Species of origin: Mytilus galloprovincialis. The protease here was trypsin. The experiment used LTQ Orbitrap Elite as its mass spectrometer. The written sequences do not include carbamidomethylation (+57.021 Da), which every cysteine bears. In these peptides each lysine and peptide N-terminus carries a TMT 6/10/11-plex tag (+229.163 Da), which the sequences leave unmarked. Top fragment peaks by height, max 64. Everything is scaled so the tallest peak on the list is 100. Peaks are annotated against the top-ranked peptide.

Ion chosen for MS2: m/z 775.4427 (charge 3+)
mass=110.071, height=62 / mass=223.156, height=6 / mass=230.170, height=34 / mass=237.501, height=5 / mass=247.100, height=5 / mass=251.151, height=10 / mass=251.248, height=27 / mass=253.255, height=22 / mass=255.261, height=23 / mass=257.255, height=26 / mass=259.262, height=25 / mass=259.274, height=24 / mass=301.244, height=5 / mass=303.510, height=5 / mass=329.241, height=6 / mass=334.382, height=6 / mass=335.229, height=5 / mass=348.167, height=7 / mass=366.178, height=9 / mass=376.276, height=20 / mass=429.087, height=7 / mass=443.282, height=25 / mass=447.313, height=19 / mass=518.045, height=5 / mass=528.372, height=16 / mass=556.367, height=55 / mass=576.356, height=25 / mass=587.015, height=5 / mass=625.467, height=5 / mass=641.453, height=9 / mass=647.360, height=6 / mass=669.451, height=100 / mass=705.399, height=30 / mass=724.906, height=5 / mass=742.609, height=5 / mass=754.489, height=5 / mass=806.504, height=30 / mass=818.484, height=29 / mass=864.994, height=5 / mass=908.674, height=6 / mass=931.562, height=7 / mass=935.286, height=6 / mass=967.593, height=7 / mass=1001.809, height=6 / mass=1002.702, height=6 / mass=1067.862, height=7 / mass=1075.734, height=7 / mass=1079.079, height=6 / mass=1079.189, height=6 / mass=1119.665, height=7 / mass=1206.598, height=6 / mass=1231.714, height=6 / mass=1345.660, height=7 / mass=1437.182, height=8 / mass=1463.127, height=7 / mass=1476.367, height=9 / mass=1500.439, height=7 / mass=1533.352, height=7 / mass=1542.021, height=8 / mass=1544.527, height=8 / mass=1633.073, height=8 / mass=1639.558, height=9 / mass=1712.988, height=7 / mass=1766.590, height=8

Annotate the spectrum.
imm H (110.07), internal LH-CO (223.16), intact tag (230.17), internal LH (251.15), a1 (301.24), b1 (329.24), internal HLD (366.18), y1 (376.28), b2 (443.28), y2 (447.31), a3 (528.37), b3 (556.37), y3 (576.36), a4 (641.45), b4 (669.45), y4 (705.40), b5 (806.50), y5 (818.48), y6 (931.56)

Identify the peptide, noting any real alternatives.
VNILHLDEETLLEEAK
Conf.: very strong

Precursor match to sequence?
The mass error is +0.9 ppm, as the calculated m/z is 775.4420.